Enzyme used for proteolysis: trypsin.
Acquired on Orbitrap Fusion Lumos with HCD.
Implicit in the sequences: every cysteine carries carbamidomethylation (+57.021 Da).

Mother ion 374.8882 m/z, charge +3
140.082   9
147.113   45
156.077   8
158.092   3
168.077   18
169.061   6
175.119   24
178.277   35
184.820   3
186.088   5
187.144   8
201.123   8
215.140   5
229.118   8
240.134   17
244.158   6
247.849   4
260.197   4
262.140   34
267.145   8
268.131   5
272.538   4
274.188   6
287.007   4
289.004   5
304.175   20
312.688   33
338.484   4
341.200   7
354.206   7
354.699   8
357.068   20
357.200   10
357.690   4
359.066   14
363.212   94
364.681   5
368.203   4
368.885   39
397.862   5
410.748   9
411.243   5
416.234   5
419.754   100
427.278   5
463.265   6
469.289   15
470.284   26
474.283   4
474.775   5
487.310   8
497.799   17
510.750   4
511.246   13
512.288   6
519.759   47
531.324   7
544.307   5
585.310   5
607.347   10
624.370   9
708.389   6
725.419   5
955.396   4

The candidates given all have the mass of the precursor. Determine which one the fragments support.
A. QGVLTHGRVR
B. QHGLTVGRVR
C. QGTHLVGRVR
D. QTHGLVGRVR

A fits best.

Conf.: 0.99
Explained peaks: 175.119 -> y1; 274.188 -> y2; 487.310 -> y4; 244.158 -> y4^2+; 624.370 -> y5; 312.688 -> y5^2+; 725.419 -> y6; 363.212 -> y6^2+; 419.754 -> y7^2+; 469.289 -> y8^2+; 497.799 -> y9^2+; 186.088 -> b2; 474.775 -> b9^2+; 470.284 -> y4-NH3; 607.347 -> y5-NH3; 304.175 -> y5-NH3^2+; 708.389 -> y6-NH3; 354.206 -> y6-H2O^2+; 354.699 -> y6-NH3^2+; 410.748 -> y7-H2O^2+; 411.243 -> y7-NH3^2+; 168.077 -> b2-H2O; 169.061 -> b2-NH3; 267.145 -> b3-H2O; 268.131 -> b3-NH3; 416.234 -> b8-H2O^2+; 158.092 -> a2; 368.885 -> precursor-H2O^3+; 187.144 -> int. LT-CO; 215.140 -> int. LT